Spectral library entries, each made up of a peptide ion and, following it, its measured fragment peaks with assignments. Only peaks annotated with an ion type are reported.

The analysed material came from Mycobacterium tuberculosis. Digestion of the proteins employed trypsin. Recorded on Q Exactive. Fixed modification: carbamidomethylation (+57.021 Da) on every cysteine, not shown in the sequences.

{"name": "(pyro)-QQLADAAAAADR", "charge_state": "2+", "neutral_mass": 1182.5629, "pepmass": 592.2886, "peakList": [[353.184,100,"b3"],[240.099,73,"b2"],[175.118,66,"y1"],[574.296,61,"y6"],[760.366,59,"y8"],[645.327,50,"y7"],[503.264,44,"y5"],[539.241,34,"b5"],[325.188,30,"a3"]]}
P(correct): 99%

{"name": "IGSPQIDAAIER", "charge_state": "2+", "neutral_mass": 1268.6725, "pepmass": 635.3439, "peakList": [[175.119,100,"y1"],[559.317,47,"y5"],[787.426,35,"y7"],[171.113,22,"b2"],[674.359,20,"y6"],[1012.528,18,"y9"],[915.481,17,"y8"],[143.118,16,"a2"],[158.092,16,"y1-NH3"],[240.135,15,"b3-H2O"],[101.072,14,"imm Q"],[1156.573,14,"y11"],[488.287,13,"y4"]]}
P(correct): 99%

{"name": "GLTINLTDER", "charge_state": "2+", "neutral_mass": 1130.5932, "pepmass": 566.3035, "peakList": [[747.367,100,"y6"],[633.318,58,"y5"],[304.162,57,"y2"],[143.118,57,"a2"],[272.163,51,"b3"],[171.113,50,"b2"],[254.147,43,"b3-H2O"]]}
P(correct): 99%

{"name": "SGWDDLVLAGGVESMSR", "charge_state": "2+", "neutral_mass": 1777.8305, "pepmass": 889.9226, "peakList": [[1006.506,100,"y10"],[822.378,69,"y8"],[893.408,69,"y9"],[1105.587,43,"y11"],[159.093,36,"imm W"],[480.221,26,"y4"],[446.164,19,"b4"],[175.118,18,"y1"],[765.365,16,"y7"],[561.196,16,"b5"],[609.266,13,"y5"],[773.360,10,"b7"]]}
P(correct): 99%